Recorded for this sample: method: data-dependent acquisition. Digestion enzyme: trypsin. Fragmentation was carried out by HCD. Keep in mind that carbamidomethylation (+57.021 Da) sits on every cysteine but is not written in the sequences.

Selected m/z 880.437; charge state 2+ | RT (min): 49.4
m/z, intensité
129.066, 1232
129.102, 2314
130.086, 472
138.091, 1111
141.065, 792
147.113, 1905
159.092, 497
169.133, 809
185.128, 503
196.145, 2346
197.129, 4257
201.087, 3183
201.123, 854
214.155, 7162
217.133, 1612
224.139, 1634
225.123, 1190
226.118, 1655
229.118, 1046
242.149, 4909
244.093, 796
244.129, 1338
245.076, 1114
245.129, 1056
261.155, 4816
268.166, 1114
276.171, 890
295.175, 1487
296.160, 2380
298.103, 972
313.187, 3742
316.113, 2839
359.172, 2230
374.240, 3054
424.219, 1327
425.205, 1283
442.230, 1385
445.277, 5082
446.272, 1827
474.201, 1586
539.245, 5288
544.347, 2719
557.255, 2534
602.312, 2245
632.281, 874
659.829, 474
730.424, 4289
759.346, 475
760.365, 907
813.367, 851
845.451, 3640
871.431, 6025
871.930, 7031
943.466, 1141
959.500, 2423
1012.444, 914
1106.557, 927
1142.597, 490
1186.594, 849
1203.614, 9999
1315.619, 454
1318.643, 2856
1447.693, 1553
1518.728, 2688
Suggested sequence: QLAEDPFNN(deam)WVALNK, 0.98
Formula: C80H118N20O25 | Theoretical neutral mass: 1758.8577 Da | Intensity explained: 83% | Bonds covered: 13 of 14 | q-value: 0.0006 | Neutral mass: 1758.859 Da | Order taken from the database: Q1-L2
Interpreted peaks:
m/z 129.102: y1-H2O+
m/z 130.086: y1-NH3+
m/z 147.113: y1+
m/z 159.092: immonium W
m/z 185.128: internal LA
m/z 201.087: internal AE
m/z 214.155: a2+
m/z 217.133: internal PF-CO
m/z 224.139: b2-H2O+
m/z 225.123: b2-NH3+
m/z 242.149: b2+
m/z 244.129: y2-NH3+
m/z 245.076: internal ED
m/z 245.129: internal PF
m/z 261.155: y2+
m/z 295.175: b3-H2O+
m/z 296.160: b3-NH3+
m/z 298.103: internal AED-H2O
m/z 313.187: b3+
m/z 316.113: internal AED
m/z 359.172: internal PFN
m/z 374.240: y3+
m/z 424.219: b4-H2O+
m/z 425.205: b4-NH3+
m/z 442.230: b4+
m/z 445.277: y4+
m/z 474.201: internal DPFN
m/z 539.245: b5-H2O+
m/z 544.347: y5+
m/z 557.255: b5+
m/z 602.312: y10++
m/z 659.829: y11++
m/z 730.424: y6+
m/z 759.346: internal PFNN(deam)WV
m/z 845.451: y7+
m/z 871.431: prec-H2O++
m/z 871.930: prec-NH3++
m/z 959.500: y8+
m/z 1012.444: b9-H2O+
m/z 1106.557: y9+
m/z 1186.594: y10-NH3+
m/z 1203.614: y10+
m/z 1318.643: y11+
m/z 1447.693: y12+
m/z 1518.728: y13+